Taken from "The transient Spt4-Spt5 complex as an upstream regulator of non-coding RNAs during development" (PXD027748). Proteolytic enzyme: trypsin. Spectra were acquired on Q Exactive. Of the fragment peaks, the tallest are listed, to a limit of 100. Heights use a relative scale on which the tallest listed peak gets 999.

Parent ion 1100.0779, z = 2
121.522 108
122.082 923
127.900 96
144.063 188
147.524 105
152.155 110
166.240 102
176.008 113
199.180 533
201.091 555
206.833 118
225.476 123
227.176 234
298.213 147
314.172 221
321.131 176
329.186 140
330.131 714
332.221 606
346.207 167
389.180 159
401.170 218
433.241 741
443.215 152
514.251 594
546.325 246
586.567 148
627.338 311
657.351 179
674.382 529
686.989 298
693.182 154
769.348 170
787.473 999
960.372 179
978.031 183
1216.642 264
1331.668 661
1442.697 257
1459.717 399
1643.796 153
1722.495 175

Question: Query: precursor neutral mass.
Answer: It is 2198.141 Da, since (m/z − 1.00728) × 2 gives that value.

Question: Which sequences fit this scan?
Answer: LIAEEALQDDNTVIQLSQAK (99%)

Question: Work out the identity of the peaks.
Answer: 199.180 -> a2, 227.176 -> b2, 298.213 -> b3, 314.172 -> int IAE, 329.186 -> y3-17, 330.131 -> int AEE, 346.207 -> y3, 401.170 -> int AEEA, 433.241 -> y4, 443.215 -> int IAEE, 546.325 -> y5, 627.338 -> b6, 657.351 -> y6-17, 674.382 -> y6, 787.473 -> y7, 1216.642 -> y11, 1331.668 -> y12, 1442.697 -> y13-17, 1459.717 -> y13

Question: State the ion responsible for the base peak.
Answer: m/z 787.473: y7, the last 7 residues (IQLSQAK), charge 1+.

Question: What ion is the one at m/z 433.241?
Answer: m/z: 433.241 | Ion: y4 | Description: the last 4 residues (SQAK), charge 1+

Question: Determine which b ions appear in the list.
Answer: b2, b3 and b6.